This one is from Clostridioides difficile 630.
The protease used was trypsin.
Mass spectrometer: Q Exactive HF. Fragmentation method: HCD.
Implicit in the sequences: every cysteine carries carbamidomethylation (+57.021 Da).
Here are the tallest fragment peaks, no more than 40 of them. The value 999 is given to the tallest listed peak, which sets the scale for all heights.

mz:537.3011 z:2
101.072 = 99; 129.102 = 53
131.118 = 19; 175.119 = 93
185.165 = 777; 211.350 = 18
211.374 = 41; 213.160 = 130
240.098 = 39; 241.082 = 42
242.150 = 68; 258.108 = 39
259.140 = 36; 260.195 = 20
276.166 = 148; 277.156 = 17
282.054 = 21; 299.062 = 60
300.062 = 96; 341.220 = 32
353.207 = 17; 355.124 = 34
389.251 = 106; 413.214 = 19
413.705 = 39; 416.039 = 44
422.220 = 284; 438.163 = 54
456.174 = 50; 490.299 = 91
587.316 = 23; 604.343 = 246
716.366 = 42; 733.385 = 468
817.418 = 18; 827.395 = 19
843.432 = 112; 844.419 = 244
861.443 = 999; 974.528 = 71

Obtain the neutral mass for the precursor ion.
The expression (m/z − 1.00728) × 2 evaluates to 1072.588 Da.

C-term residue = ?
The residue is arginine (R).

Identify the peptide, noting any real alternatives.
VIQENTITR (confidence 99%)

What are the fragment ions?
101.072 is Q immonium; 175.119 is y1; 185.165 is a2; 213.160 is b2; 240.098 is internal QE-18; 242.150 is internal IQ; 258.108 is internal QE; 259.140 is y2-17; 276.166 is y2; 341.220 is b3; 389.251 is y3; 422.220 is y7-18^2+; 490.299 is y4; 587.316 is y5-17; 604.343 is y5; 733.385 is y6; 843.432 is y7-18; 844.419 is y7-17; 861.443 is y7; 974.528 is y8

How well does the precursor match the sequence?
The deviation from the calculated m/z of 537.3011 is 0.0 ppm.

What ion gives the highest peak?
Ion: y7. m/z: 861.443. Corresponds to the last 7 residues (QENTITR), charge 1+.